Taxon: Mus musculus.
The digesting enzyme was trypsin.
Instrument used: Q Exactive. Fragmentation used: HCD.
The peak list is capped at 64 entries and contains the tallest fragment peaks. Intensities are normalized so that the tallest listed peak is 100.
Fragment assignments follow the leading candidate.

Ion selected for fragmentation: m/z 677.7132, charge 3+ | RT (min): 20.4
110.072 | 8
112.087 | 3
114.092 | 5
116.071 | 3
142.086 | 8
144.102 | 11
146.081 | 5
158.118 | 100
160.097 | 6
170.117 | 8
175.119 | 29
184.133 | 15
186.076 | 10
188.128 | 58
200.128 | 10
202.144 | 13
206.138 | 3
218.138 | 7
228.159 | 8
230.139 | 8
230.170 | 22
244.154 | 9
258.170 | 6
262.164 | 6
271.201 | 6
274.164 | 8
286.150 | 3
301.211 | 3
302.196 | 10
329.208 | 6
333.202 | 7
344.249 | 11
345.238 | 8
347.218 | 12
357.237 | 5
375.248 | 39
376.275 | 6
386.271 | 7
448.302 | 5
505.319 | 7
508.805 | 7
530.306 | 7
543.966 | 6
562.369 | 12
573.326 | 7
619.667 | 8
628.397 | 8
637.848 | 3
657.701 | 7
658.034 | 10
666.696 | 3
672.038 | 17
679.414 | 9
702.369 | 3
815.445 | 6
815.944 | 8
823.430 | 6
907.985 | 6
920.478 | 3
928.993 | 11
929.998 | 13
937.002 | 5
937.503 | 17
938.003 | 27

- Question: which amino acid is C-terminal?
  Arginine, written R.

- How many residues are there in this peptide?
  The peptide has 12 residues.

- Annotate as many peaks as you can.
  175.119: y1 +R, 530.306: y4 +QVQ, 508.805: y6 2+ +K[TMT6plex]E, 573.326: y7 2+ +E, 637.848: y8 2+ +E, 702.369: y9 2+ +E, 823.430: y11 2+ +LE, 386.271: b1 +[TMT6plex]-R, 628.397: b3 +LE, 815.445: b9 2+, 286.150: y2-NH3, 672.038: parent-NH3 3+, 112.087: R-NH3 immonium, 230.170: tag ion, 815.944: b9 2+ isotope

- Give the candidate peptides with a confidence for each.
  [TMT6plex]-RLEEEEK[TMT6plex]EQVQR (confidence 0.99)

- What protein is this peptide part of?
  Kinesin-like protein KIF16B (Kif16b, B1AVY7), residues 749 to 760.

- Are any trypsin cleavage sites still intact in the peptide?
  Cleavage was missed after R1 and K7, for a total of 2.

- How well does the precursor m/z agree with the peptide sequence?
  Calc. m/z 677.7127, error +0.8 ppm.

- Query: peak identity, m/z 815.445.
  The identity of the m/z 815.445 peak is b9 2+: the first 9 residues (RLEEEEKEQ), charge 2+.